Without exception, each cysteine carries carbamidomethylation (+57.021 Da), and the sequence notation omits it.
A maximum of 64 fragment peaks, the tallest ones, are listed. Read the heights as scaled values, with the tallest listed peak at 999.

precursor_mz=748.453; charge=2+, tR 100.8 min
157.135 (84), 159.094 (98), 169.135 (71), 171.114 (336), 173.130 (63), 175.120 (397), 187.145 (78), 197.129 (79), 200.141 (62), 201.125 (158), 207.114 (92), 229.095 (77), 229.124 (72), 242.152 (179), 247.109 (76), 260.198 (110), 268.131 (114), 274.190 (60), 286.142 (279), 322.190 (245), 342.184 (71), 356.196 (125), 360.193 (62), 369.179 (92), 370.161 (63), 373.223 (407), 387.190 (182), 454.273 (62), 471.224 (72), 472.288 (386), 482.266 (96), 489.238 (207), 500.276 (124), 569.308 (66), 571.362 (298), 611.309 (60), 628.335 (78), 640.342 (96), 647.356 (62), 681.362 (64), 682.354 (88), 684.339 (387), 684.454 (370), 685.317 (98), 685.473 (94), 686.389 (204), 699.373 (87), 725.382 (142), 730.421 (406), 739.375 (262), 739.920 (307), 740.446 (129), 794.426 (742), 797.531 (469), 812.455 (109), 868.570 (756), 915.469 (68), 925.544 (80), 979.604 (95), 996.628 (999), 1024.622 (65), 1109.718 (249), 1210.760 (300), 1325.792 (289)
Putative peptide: (+42.01)-KDTIQALIVVPTR
Confidence: fairly confident, 90%
PTMs: acetylation on the N-terminus | Elemental formula: C67H118N18O20 | Bond coverage: 11 of 12 | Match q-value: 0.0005 | Protein: RNA helicase (A0A8R2LZM7) | Residues: 123-135 | Organism: Bombyx mori | Neutral mass: 1494.891 Da | Residues whose order the peaks leave open: P11-T12
Assigned peaks: int. VP-28 at 169.14 | b1 at 171.11 | y1 at 175.12 | int. VP at 197.13 | int. IQ at 242.15 | b2-18 at 268.13 | b2 at 286.14 | y3-17 at 356.20 | b3-18 at 369.18 | b3-17 at 370.16 | y3 at 373.22 | b3 at 387.19 | y4 at 472.29 | b4-18 at 482.27 | b4 at 500.28 | y5 at 571.36 | b5-17 at 611.31 | b5 at 628.34 | b6-18 at 681.36 | b6 at 699.37 | y7 at 797.53 | b7 at 812.46 | y8 at 868.57 | b8 at 925.54 | y9-17 at 979.60 | y9 at 996.63 | b9 at 1024.62 | y10 at 1109.72 | y11 at 1210.76 | y12 at 1325.79

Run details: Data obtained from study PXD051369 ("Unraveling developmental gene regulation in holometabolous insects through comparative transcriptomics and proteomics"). Sample from Bombyx mori. Sample conditions: material: whole animal; time: egg, freshly laid (white); stage: egg. The proteins underwent trypsin digestion. Instrument: Orbitrap Exploris 480, HCD.